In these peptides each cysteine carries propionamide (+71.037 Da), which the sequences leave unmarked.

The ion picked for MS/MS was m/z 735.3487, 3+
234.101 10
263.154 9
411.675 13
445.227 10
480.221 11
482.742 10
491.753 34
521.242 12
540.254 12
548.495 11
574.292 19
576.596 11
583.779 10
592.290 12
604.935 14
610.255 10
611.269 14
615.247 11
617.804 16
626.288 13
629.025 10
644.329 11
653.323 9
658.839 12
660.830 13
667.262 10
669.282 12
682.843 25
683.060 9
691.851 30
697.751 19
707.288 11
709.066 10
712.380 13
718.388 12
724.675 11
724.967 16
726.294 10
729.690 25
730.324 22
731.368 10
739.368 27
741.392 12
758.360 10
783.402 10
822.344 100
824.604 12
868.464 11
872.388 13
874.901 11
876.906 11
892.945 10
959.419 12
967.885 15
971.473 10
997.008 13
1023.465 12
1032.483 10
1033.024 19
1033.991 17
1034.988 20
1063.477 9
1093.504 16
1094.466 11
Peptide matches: {"HGSLGSSIKDEASLPDCSSSR": "probable, 90%"}
Elemental formula: C88H146N28O36S; Theoretical neutral mass: 2203.0175 Da; Backbone bonds with an ion: 9 of 20; From protein: Myocardin-related transcription factor B (MRTFB, Q9ULH7); Species: Homo sapiens; Precursor neutral mass: 2203.024 Da
Labelled peaks: 822.344 (y7+) | 491.753 (b10++) | 691.851 (b14++) | 739.368 (b8+) | 682.843 (b14-H2O++) | 1033.991 (y20++) | 1093.504 (y10+) | 626.288 (b7+) | 411.675 (y7++) | 521.242 (b6-H2O+) | 669.282 (y12++) | 707.288 (y6-H2O+) | 876.906 (y16++) | 482.742 (b10-H2O++) | 731.368 (b15-H2O++) | 610.255 (y5+)

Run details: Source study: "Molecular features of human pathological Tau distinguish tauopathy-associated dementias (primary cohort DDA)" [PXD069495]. Organism(s): Homo sapiens. Recorded for this sample: material: cerebral cortex; clinical group: chronic traumatic encephalopathy; extract: sarkosyl-insoluble fraction. Peptides were produced with trypsin as the protease. The mass spectrometer used for acquisition was timsTOF Pro.